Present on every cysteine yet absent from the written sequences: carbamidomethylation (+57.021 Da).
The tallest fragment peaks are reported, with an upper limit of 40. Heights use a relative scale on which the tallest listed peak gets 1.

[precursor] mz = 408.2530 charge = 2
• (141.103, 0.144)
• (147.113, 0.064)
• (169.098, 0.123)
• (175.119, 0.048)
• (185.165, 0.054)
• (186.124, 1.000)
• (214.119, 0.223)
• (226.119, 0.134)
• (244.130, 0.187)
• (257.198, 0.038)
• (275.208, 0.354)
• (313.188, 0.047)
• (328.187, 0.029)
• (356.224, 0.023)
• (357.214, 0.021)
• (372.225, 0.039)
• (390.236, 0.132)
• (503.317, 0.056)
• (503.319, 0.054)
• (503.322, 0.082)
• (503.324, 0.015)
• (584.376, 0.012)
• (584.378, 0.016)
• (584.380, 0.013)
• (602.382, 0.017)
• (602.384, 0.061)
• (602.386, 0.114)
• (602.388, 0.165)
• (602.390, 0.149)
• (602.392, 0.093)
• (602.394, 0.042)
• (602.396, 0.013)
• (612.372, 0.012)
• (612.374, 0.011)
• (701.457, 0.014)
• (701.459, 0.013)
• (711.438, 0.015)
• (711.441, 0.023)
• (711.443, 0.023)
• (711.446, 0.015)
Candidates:
  NVVLDKK	very strong
Modified residues: none | Error: +0.2 ppm | Intensity explained: 65% | Order not fixed by the main ion series: none
Peak identities: 186.124 is a2 | 275.208 is y2 | 214.119 is b2 | 244.130 is int DK | 602.388 is y5 | 390.236 is y3 | 147.113 is y1 | 503.319 is y4 | 313.188 is b3 | 372.225 is y3-H2O | 257.198 is y2-H2O | 328.187 is int VLD | 357.214 is int LDK | 701.457 is y6 | 584.376 is y5-H2O

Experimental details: The digesting enzyme was trypsin. The instrument in this experiment was Q Exactive HF.